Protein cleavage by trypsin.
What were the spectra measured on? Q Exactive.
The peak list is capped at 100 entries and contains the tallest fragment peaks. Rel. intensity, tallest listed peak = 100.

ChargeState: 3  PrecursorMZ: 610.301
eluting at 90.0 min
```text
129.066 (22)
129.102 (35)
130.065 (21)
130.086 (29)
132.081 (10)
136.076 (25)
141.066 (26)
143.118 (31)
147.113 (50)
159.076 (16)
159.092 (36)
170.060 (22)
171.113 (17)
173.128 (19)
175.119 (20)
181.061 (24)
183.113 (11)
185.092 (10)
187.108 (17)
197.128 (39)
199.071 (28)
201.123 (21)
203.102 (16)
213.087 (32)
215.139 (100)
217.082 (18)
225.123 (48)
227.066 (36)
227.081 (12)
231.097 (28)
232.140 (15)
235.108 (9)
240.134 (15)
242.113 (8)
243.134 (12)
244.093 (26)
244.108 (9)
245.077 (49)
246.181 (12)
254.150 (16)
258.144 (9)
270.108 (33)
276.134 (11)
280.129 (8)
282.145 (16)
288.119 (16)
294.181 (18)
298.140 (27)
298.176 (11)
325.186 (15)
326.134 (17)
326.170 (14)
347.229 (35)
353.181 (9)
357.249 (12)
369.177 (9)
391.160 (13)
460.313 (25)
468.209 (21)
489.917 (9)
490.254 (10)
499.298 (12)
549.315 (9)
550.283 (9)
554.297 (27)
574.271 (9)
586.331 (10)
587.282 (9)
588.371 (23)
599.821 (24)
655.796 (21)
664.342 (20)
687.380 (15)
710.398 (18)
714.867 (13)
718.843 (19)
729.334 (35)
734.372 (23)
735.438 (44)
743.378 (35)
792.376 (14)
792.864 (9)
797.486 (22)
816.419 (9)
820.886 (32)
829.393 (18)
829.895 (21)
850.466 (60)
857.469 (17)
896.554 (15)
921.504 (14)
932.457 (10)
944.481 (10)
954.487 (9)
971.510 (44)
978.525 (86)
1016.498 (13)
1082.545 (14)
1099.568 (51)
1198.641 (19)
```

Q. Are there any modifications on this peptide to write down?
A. No.

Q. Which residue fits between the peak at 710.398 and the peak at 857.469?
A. gap=147.071; residue=phenylalanine (F); residue mass=147.068

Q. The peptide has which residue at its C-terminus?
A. Lysine [K].

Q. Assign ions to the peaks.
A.
  147.113 y1 +K
  294.181 y2 +F
  554.297 y4 +PY
  710.398 y5 +R
  857.469 y6 +F
  971.510 y7 +N
  1099.568 y8 +Q
  550.283 y8^2
  1198.641 y9 +V
  599.821 y9^2
  664.342 y10^2 +E
  714.867 y11^2 +T
  743.378 y12^2 +G
  245.077 b2 +ED
  129.102 y1-H2O
  130.086 y1-NH3
  954.487 y7-NH3
  1082.545 y8-NH3
  734.372 y12-H2O^2
  227.066 b2-H2O
  326.134 b3-H2O
  217.082 a2
  240.134 internal VGT-H2O
  258.144 internal VGT
  270.108 internal GTE-H2O
  288.119 internal GTE
  136.076 imm Y

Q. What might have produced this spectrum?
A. EDVGTEVQNFRPYFK
Est. probability: 0.99
Runners-up: none in contention
Likely also present: ELGADFQLTVK, charge 2, m/z 610.83; its peaks: b2 243.134, y2 246.181, y3 347.229, y4 460.313, y5 588.371, y6 735.438, y7 850.466, y8 921.504, y9 978.525